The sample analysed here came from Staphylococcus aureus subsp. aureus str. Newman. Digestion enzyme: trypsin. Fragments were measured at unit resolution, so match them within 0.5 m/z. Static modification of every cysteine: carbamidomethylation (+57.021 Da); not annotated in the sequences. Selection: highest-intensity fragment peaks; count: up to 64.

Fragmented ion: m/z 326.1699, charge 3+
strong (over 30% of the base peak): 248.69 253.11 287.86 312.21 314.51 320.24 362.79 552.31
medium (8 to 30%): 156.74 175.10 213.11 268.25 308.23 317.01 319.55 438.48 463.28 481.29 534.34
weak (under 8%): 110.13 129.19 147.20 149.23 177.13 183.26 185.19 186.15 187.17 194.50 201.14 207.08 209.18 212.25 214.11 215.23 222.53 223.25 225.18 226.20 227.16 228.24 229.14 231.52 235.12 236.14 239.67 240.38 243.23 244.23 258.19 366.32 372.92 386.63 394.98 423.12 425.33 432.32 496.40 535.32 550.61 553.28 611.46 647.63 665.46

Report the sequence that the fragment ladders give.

The precursor is at m/z 326.1699, its charge is 3+, and its neutral mass is 975.488 Da.

y series, read from the C-terminus, beginning at water plus a proton (19.018):
y1 175.10: +156.08 = R
y2 312.21: +137.11 = H
y3 425.33: +113.12 = L/I
y4 496.40: +71.07 = A
y5 611.46: +115.06 = D
End of the y ladder to MH+: 365.04 = a gap, not read here

b ions: N-terminus first, starting mass one proton (1.007):
b2 253.11: +252.10 = perhaps D + H (order unknown)
b3 366.32: +113.21 = L/I
b4 481.29: +114.97 = D
b5 552.31: +71.02 = A
b6 665.46: +113.15 = L/I
What remains between the final b ion and the whole peptide (MH+, less water)? 293.02 = perhaps H + R (order unknown)

From these steps alone: {252.10}LDALHR. L is written for L/I.

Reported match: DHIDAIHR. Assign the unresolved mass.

252.10 Da is DH, whose residues add up to 252.086.
Whole peptide: calculated 975.489 Da, measured 975.488.

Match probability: 99%
Annotation: {"320.24": "prec-H2O^3", "312.21": "y2", "287.86": "y7^3", "362.79": "y6^2", "552.31": "b5", "248.69": "y4^2", "253.11": "b2", "156.74": "y2^2", "481.29": "b4", "534.34": "b5-H2O", "175.10": "y1", "463.28": "b4-H2O", "213.11": "y3^2", "496.40": "y4", "425.33": "y3", "366.32": "b3", "553.28": "b5 iso1", "110.13": "H immonium", "665.46": "b6", "535.32": "b5-H2O iso1", "611.46": "y5", "235.12": "b2-H2O"}